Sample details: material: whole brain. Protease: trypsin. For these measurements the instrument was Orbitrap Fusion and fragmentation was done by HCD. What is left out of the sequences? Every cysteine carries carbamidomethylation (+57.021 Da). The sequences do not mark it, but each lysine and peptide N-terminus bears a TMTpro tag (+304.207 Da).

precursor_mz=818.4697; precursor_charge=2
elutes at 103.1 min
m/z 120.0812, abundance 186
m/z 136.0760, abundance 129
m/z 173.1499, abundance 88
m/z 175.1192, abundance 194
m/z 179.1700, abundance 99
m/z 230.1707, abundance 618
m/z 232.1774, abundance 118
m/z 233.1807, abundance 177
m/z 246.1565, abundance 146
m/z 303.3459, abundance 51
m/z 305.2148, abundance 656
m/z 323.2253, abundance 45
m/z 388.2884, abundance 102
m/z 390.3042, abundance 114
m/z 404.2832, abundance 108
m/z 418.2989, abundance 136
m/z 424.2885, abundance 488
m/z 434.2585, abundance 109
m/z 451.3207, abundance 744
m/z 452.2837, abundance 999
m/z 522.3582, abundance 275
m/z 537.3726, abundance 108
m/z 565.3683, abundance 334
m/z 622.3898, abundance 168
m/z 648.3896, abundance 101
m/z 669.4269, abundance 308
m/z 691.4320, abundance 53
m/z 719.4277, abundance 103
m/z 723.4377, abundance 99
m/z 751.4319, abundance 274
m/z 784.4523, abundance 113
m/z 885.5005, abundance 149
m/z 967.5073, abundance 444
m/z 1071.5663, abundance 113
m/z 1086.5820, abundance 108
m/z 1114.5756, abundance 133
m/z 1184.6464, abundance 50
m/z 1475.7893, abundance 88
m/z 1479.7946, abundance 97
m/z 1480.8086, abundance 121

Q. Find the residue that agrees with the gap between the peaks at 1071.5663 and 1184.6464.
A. A difference of 113.0801 is observed; it matches leucine or isoleucine (L/I), residue mass 113.0841.

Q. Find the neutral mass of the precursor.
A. It is 1634.925 Da, since (m/z − 1.00728) × 2 gives that value.

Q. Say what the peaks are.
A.
| m/z | ion |
|---|---|
| 451.3207 | y1 +K |
| 522.3582 | y2 +A |
| 669.4269 | y3 +F |
| 784.4523 | y4 +D |
| 885.5005 | y5 +T |
| 1071.5663 | y7 +GE |
| 1184.6464 | y8 +L |
| 452.2837 | b1 +F |
| 565.3683 | b2 +L |
| 622.3898 | b3 +G |
| 751.4319 | b4 +E |
| 967.5073 | b6 +TD |
| 1114.5756 | b7 +F |
| 424.2885 | a1 |
| 537.3726 | a2 |
| 723.4377 | a4 |
| 1086.5820 | a7 |
| 120.0812 | imm(F) |
| 305.2148 | cleaved tag |

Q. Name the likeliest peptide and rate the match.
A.
1. FLGETDFAK (confident, 99%)

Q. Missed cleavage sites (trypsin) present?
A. Missed sites: 0.

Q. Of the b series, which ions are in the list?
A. b1, b2, b3, b4, b6 and b7.

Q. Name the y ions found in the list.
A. y1, y2, y3, y4, y5, y7 and y8.